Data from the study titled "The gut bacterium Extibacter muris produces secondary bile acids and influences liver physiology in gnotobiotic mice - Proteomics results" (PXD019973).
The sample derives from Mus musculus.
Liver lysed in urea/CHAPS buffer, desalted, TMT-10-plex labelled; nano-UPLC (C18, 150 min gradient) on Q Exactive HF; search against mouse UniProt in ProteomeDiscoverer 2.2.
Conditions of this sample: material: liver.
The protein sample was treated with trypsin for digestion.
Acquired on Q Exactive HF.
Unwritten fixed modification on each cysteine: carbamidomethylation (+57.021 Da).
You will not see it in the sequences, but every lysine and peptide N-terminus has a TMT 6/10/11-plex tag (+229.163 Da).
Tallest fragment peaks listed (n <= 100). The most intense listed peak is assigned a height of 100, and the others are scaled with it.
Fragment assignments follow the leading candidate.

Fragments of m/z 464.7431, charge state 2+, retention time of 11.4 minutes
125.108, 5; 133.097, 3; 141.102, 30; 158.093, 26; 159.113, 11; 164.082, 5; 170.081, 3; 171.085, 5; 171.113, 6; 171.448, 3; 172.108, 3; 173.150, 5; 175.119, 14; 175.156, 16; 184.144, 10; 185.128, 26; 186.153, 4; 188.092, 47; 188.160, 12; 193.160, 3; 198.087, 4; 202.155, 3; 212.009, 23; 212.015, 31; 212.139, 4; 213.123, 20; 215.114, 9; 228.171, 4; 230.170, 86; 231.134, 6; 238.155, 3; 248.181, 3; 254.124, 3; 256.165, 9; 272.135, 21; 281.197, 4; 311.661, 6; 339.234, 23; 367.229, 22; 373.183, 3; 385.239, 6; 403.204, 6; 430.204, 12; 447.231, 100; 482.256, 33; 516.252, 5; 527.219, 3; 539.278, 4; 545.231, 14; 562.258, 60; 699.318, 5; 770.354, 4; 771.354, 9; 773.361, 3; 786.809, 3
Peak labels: y1 +R 175.119, y5 447.231, y6 +N(deam) 562.258, b1 +H 367.229, b2 +N(deam) 482.256, b3 +G 539.278, y1-NH3 158.093, y2-NH3 215.114, y3-NH3 272.135, y4-NH3 373.183, y5-NH3 430.204, y6-NH3 545.231, b4-H2O++ 311.661, a1 339.234, intact tag 230.170
Candidates:
1. HN(deam)GTGGR (confidence 0.95)
Modifications: deamidation on N2; Formula: C34[13C]4H62N13[15N]O13; Calculated monoisotopic mass: 927.4725 Da; Precursor error: -1.0 ppm; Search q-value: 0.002; Observed mass: 927.472 Da; Stretches of unproven order: T4-G6